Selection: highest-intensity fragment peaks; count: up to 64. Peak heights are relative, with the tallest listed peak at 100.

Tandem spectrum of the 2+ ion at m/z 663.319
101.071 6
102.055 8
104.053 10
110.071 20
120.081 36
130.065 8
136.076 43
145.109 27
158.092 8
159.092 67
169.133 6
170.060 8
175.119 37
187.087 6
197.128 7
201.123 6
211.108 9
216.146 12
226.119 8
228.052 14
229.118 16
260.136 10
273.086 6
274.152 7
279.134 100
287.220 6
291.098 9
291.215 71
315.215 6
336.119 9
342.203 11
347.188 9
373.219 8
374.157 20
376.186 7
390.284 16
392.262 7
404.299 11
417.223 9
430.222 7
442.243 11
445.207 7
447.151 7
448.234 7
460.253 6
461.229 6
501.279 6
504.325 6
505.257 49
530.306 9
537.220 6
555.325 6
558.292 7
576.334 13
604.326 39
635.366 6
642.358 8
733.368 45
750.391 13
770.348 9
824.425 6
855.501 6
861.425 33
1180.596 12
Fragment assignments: 279.13 y2 | 216.15 b1 | 347.19 b2 | 448.23 b3 | 505.26 b4 | 604.33 b5 | 733.37 b6 | 861.43 b7 | 430.22 b3-H2O | 576.33 a5 | 201.12 internal VE-CO | 211.11 internal VE-H2O | 229.12 internal VE | 101.07 immonium Q | 102.06 immonium E | 104.05 immonium M | 136.08 immonium Y | 159.09 immonium W | 145.11 intact tag
Best candidate: [+144.1021]-AMTGVEQWPY
Confidence in the match: firm
Modifications: an iTRAQ 4-plex tag on the N-terminus; From protein: T-complex protein 1 subunit gamma (Cct3, P80318); Location: 428-437; Species: Mus musculus; Neutral mass: 1324.623 Da; Termini: one end was not made by the enzyme

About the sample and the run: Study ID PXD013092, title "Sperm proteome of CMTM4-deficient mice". Organism: Mus musculus. Experimental condition: material: sperm; itraq mix: Cmtm4 knockout and wild type. Protease: trypsin. The instrument was Q Exactive.